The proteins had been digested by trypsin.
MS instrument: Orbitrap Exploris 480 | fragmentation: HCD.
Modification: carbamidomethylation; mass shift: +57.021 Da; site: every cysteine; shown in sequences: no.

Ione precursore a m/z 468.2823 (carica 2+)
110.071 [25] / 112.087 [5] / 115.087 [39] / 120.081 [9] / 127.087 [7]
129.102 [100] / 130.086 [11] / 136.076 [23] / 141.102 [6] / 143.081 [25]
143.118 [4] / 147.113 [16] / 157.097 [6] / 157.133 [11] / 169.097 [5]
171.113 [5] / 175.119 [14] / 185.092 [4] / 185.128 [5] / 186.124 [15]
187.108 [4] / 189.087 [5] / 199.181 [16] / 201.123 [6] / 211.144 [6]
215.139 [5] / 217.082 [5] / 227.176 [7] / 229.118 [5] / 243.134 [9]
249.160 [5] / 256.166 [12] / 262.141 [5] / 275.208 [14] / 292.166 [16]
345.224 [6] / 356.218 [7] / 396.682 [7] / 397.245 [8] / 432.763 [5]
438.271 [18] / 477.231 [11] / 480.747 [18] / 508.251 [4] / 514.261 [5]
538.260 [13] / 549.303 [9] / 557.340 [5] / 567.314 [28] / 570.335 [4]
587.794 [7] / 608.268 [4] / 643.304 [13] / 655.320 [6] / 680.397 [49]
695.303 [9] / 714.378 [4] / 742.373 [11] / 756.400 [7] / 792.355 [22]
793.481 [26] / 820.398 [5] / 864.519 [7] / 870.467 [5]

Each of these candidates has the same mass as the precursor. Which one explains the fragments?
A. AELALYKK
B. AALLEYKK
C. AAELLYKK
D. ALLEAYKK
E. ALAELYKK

B
Counting the matched b and y ions gives 5 for A, 11 for B, 8 for C, 6 for D and 8 for E.

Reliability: very high, 99%
Fragment assignments:
ion	m/z
y1 +K	147.113
y2 +K	275.208
y3 +Y	438.271
y4 +E	567.314
y5 +L	680.397
y6 +L	793.481
y6++	397.245
y7 +A	864.519
y7++	432.763
b2 +AA	143.081
b3 +L	256.166
y1-H2O	129.102
y1-NH3	130.086
y4-H2O	549.303
a2	115.087
LLE internal	356.218
immonium Y	136.076